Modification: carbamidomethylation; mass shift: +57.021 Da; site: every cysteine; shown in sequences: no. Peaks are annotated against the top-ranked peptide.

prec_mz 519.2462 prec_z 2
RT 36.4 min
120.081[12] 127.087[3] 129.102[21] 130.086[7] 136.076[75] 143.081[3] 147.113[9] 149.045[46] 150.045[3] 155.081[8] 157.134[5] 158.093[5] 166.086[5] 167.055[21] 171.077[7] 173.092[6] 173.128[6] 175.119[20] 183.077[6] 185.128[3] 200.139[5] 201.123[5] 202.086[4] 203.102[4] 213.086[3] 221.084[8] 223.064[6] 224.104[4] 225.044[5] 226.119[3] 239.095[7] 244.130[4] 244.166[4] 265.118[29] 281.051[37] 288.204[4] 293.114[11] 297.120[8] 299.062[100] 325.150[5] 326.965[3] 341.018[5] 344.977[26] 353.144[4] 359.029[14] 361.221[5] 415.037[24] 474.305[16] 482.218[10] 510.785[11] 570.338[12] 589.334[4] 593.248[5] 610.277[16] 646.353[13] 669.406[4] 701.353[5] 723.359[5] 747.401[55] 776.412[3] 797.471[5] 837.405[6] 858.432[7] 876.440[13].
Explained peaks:
F immonium 120.081
y_1-17 158.093
a_2 173.092
y_1 175.119
b_2-18 183.077
b_3-18 297.120
y_3 482.218
y_4-17 593.248
y_4 610.277
y_5 723.359
y_6 837.405
Candidate peptides:
- EANIQFCR [90%]
Modified residues: only the fixed ones
Molecular formula: C43H68N14O14S
Share of listed intensity explained: 12%
Bonds covered: 5 of 7
Residues the ladder does not order: E1-A2, F6-C7

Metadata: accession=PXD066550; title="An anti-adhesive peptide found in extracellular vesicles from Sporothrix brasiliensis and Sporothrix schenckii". Sample species: Sporothrix sp. The digesting enzyme was trypsin. Acquisition: HCD on Orbitrap Exploris 480.